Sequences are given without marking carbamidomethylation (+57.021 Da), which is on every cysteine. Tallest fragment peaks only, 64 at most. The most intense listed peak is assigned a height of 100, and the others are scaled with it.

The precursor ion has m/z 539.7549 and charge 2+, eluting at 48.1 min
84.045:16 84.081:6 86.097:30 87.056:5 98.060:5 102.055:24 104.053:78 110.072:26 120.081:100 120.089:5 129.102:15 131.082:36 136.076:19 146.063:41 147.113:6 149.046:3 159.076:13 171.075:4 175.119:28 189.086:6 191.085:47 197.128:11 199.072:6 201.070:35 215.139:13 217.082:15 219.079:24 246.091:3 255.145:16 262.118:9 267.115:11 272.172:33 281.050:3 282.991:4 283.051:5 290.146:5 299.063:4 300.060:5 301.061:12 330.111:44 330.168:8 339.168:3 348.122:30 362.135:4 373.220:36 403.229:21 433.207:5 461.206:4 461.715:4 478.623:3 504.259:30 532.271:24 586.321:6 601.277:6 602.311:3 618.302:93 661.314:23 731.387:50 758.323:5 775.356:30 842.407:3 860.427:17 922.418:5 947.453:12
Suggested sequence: MSELNMTPR - secure, 99%
Modified residues: none | Molecular formula: C43H75N13O15S2 | Monoisotopic mass: 1077.4947 Da | Matched intensity: 58% | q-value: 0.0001 | From protein: ATP-dependent protease ATPase subunit HslU (hslU, A0AAE7ARV1) | Position in protein: 1-9 | Species: Helicobacter pylori | Measured neutral mass: 1077.495 Da | Order not fixed by the main ion series: none
Peak labels:
- immonium E-H2O, 84.045
- immonium L/I, 86.097
- immonium N, 87.056
- immonium E, 102.055
- immonium M, 104.053
- y1, 175.119
- internal SE-CO, 189.086
- a2, 191.085
- internal SE-H2O, 199.072
- b2-H2O, 201.070
- internal SE, 217.082
- b2, 219.079
- internal NM, 246.091
- y2-NH3, 255.145
- y2, 272.172
- b3-H2O, 330.111
- internal SEL, 330.168
- b3, 348.122
- y3, 373.220
- b4, 461.206
- y4, 504.259
- y5-NH3, 601.277
- y5, 618.302
- y6, 731.387
- y7, 860.427
- y8, 947.453
Probable co-eluting peptide: SAFNEELDR, charge 2, m/z 540.75; its peaks: b2 159.076, y2 290.146, y3 403.229, y4 532.271, y5 661.314, y6 775.356

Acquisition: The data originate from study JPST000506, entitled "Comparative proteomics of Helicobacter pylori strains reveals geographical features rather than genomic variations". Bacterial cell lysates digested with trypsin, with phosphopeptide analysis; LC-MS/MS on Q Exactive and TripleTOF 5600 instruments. The digestion used trypsin.